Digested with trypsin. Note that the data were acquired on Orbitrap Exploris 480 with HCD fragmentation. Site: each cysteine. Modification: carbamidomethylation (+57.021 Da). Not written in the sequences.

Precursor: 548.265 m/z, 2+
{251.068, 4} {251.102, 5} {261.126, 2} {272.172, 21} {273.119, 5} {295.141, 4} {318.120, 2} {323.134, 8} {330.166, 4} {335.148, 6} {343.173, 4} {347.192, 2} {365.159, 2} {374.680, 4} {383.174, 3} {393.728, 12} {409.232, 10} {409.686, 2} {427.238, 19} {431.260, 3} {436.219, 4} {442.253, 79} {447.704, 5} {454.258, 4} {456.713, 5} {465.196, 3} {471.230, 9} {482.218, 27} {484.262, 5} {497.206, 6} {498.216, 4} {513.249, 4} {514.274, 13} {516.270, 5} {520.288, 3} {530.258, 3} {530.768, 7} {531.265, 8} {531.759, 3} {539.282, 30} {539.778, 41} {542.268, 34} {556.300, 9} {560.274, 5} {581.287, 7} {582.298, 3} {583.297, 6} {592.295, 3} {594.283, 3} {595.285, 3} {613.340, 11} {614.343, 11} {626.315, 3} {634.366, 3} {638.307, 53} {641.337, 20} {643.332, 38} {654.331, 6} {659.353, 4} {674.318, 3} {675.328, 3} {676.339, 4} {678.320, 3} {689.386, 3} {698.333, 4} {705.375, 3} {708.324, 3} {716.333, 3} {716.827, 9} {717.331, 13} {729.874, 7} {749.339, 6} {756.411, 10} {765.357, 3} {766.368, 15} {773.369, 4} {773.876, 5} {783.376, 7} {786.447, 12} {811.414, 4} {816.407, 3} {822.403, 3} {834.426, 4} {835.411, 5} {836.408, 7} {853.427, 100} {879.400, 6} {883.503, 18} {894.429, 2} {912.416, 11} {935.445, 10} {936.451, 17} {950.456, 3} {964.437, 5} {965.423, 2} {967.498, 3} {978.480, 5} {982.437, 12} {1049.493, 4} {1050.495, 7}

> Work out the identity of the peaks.
m/z 335.148: y2
m/z 482.218: y3
m/z 581.287: y4
m/z 638.307: y5
m/z 766.368: y6
m/z 982.437: y8
m/z 330.166: b3
m/z 318.120: y2-NH3
m/z 465.196: y3-NH3
m/z 749.339: y6-NH3
m/z 964.437: y8-H2O
m/z 965.423: y8-NH3
m/z 498.216: b5-NH3

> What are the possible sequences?
LESQGVFCR
Match probability: 99%
Likely co-fragmented peptide: QNPLSFHPR/2 at m/z 548.29, with y2 272.172, y3 409.232, y4 556.300, y5 643.332, y6 756.411